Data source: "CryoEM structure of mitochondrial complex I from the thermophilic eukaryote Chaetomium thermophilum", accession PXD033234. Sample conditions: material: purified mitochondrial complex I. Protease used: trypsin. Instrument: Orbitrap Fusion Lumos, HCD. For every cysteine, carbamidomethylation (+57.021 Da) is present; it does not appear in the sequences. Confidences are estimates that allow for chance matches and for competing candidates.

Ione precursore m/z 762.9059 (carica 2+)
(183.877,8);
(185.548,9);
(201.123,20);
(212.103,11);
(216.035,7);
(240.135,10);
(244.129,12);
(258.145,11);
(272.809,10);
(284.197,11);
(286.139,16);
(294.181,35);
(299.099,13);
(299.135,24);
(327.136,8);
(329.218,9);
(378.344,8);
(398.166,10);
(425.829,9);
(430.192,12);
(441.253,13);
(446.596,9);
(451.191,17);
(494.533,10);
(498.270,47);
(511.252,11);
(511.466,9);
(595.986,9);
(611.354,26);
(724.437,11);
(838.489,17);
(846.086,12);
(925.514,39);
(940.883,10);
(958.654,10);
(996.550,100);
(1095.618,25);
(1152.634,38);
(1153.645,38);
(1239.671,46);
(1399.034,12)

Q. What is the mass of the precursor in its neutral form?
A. Multiplying (m/z − 1.00728) by 2 gives a neutral mass of 1523.797 Da.

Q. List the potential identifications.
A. GDLSGVASNIIGFFK (confidence 0.99)

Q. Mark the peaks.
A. 294.181 is y2 +FK, 441.253 is y3 +F, 498.270 is y4 +G, 611.354 is y5 +I, 724.437 is y6 +I, 925.514 is y8 +SN, 996.550 is y9 +A, 1095.618 is y10 +V, 1152.634 is y11 +G, 1239.671 is y12 +S, 286.139 is b3 +GDL, 430.192 is b5 +SG, 511.252 is b6-18, 258.145 is a3, 201.123 is int LS, 244.129 is int SGV, 284.197 is int IIG, 1153.645 is y11+i

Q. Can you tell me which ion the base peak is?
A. Peak m/z 996.550 -> y9: the last 9 residues (ASNIIGFFK), charge 1+.

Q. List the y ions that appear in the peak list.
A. y2, y3, y4, y5, y6, y8, y9, y10, y11 and y12.

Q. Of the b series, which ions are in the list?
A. b3 and b5.